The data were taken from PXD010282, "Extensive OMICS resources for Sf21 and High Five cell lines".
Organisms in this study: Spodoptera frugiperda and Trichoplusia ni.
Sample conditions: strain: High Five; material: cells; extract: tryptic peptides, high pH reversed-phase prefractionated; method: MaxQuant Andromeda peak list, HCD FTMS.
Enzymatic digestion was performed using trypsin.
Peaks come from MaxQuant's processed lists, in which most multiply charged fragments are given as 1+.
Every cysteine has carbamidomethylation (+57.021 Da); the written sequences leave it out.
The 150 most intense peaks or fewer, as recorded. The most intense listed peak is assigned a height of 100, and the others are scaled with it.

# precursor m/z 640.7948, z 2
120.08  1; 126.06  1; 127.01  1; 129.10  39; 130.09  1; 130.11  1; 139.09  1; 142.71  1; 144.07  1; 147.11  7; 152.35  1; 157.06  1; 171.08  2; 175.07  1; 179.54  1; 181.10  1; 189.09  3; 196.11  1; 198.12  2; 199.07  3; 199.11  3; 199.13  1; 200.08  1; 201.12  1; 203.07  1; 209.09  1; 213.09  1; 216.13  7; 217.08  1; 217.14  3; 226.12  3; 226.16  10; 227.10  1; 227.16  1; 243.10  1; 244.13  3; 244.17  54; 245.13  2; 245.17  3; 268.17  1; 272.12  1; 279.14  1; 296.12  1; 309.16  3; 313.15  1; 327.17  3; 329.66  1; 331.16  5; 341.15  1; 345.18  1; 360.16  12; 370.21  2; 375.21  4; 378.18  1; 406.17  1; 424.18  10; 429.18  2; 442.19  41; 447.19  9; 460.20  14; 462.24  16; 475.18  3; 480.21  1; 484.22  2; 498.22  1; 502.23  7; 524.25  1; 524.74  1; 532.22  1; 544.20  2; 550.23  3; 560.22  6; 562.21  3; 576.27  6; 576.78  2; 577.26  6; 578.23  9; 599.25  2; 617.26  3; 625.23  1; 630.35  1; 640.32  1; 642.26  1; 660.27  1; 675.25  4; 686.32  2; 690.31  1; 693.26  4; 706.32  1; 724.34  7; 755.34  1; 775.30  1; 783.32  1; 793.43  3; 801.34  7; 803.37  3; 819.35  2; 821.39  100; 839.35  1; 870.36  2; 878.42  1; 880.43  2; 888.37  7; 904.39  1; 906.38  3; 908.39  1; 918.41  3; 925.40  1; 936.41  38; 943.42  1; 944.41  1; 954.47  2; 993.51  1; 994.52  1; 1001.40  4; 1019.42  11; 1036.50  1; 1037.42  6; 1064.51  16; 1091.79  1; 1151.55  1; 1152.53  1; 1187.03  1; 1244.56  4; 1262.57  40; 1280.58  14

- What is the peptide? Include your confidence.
  ESKDPFDSMPK
Confidence: 0.99

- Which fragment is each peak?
  y7+	821.39
y2+	244.17
b4-H2O+	442.19
y1-H2O+	129.10
y8+	936.41
y4+	462.24
y9+	1064.51
precursor+	1280.58
b4+	460.20
int(DPF)	360.16
b9-H2O+	1019.42
y2-H2O+	226.16
int(PFDSM)	578.23
int(PFDS)	447.19
b8-H2O+	888.37
int(SK)	216.13
y6+	724.34
b7-H2O+	801.34
y1+	147.11
b9+	1037.42
y5+	577.26
y10++	576.27
int(SKD)	331.16
y3+	375.21
b3-H2O+	327.17
y2+ isotope	245.17
int(KD)	244.13
int(DPFD)	475.18
b8+	906.38
a2+	189.09
b2-H2O+	199.07
y8-H2O+	918.41
int(SK-H2O)	198.12
b7+	819.35
b6-H2O+	686.32
int(PF)	245.13
y9-NH3++	524.25
y1-NH3+	130.09
y1-H2O+ isotope	130.11
int(SKD-H2O)	313.15
b3+	345.18
int(DS)	203.07
b2+	217.08
int(DP)	213.09
y10+	1151.55
imm(F)	120.08
y2-H2O+ isotope	227.16
y6-H2O+	706.32
b2-H2O+ isotope	200.08
int(DS-CO)	175.07
int(SK-H2O) isotope	199.13

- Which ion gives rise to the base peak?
  m/z: 821.39 | Ion: y7+ | Description: the last 7 residues (PFDSMPK), charge 1+

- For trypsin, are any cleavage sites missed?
  The enzyme failed to cut after K3, giving a count of 1.

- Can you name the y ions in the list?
  y1, y2, y3, y4, y5, y6, y7, y8, y9 and y10.